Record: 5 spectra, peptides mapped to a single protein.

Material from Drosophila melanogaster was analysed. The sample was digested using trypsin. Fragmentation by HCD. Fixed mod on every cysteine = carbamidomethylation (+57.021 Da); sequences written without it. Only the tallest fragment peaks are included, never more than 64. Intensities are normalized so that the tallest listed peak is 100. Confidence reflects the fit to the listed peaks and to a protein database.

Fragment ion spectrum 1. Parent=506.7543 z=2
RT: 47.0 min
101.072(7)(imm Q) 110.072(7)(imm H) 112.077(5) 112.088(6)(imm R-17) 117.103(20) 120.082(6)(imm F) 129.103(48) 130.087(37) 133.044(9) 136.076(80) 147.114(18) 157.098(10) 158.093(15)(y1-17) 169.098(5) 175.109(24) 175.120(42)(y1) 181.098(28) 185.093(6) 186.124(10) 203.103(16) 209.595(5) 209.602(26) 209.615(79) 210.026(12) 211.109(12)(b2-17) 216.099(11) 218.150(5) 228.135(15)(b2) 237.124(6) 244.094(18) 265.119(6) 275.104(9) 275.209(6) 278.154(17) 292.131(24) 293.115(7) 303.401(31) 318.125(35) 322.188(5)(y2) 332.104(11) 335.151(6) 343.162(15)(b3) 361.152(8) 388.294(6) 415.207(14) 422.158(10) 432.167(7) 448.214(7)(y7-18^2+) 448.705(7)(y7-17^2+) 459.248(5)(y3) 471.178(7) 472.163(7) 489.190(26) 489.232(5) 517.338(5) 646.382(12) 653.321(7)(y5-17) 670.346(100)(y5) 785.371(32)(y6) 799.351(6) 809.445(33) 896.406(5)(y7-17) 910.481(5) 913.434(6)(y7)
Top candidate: VQDPNHFR
Conf.: 0.99
Probable second peptide in the scan: TTYEEIKK [z=2] - y1 147.114, b2 203.103, y2 275.209, y3 388.294, y4 517.338, y5 646.382, y6 809.445

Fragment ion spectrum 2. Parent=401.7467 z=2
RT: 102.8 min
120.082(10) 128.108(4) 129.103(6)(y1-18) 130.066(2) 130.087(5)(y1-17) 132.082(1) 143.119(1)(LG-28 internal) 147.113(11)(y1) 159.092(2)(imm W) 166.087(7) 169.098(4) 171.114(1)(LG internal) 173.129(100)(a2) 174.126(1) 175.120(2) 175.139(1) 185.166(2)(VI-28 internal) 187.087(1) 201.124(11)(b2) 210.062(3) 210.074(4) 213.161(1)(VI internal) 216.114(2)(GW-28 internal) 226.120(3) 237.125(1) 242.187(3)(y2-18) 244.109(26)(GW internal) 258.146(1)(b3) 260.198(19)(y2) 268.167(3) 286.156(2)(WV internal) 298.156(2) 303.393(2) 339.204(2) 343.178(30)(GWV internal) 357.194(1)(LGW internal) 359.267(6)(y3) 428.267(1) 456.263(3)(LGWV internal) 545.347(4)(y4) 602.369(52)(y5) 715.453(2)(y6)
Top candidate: SLGWVIK
Conf.: 0.99

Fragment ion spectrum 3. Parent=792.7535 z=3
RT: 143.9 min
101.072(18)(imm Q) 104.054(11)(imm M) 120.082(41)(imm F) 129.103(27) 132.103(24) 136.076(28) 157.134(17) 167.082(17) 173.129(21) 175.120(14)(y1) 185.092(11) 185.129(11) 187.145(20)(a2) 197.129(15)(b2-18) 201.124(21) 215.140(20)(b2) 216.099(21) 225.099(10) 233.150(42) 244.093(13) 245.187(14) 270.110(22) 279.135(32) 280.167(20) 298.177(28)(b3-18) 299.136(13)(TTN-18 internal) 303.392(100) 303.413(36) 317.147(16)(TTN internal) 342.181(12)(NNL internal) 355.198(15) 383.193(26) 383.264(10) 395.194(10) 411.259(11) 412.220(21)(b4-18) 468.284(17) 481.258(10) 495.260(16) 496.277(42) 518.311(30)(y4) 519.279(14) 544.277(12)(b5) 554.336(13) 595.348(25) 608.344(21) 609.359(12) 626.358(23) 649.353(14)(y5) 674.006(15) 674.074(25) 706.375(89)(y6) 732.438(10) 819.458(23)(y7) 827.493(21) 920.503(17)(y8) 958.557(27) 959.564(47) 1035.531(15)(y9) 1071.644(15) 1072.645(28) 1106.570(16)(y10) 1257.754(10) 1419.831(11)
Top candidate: LTTNNLLMQLQADTIGMPVFR
Conf.: 0.99

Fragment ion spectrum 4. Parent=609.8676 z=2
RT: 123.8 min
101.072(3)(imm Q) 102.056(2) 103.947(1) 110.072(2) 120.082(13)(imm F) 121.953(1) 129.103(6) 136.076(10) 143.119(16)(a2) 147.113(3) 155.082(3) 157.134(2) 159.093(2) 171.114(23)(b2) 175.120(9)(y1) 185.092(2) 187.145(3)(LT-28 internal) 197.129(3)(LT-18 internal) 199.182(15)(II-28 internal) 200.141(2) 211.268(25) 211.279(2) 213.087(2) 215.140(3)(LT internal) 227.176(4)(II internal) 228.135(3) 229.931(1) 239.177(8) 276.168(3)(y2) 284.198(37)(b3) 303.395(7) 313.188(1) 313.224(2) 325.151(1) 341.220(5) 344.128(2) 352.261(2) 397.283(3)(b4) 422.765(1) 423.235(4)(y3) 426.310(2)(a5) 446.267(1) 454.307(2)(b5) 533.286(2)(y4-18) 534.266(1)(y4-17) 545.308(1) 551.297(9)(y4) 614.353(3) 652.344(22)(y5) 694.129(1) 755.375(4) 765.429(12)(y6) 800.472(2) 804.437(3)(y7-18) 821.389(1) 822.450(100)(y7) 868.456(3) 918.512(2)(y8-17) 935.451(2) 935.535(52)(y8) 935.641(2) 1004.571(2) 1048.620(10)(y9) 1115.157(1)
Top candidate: GIIIGLTQFTR
Conf.: 0.99

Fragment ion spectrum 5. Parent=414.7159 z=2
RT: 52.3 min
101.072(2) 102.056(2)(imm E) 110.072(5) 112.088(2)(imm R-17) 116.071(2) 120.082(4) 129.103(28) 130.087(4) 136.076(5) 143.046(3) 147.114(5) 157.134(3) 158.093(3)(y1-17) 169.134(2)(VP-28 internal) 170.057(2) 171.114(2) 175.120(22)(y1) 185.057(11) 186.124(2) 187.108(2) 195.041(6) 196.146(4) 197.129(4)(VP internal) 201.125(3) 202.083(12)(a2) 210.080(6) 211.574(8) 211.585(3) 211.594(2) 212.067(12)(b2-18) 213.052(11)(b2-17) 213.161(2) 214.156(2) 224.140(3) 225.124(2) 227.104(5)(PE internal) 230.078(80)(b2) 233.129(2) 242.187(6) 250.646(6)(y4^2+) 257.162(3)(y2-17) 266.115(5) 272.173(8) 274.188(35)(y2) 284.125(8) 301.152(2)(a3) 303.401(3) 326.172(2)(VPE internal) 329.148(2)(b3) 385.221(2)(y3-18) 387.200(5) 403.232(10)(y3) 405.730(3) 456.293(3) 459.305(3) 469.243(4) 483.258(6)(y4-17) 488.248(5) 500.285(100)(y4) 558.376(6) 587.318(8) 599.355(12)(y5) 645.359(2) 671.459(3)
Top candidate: DNVPEVR
Conf.: 0.99

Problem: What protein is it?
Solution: glycerol kinase (Gk2, Q961K9).

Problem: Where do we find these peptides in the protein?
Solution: VQDPNHFR (150-157), DNVPEVR (178-184), GIIIGLTQFTR (396-406), LTTNNLLMQLQADTIGMPVFR (446-466), SLGWVIK (530-536).

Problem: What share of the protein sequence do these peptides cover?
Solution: They cover 54 of 576 residues (9%).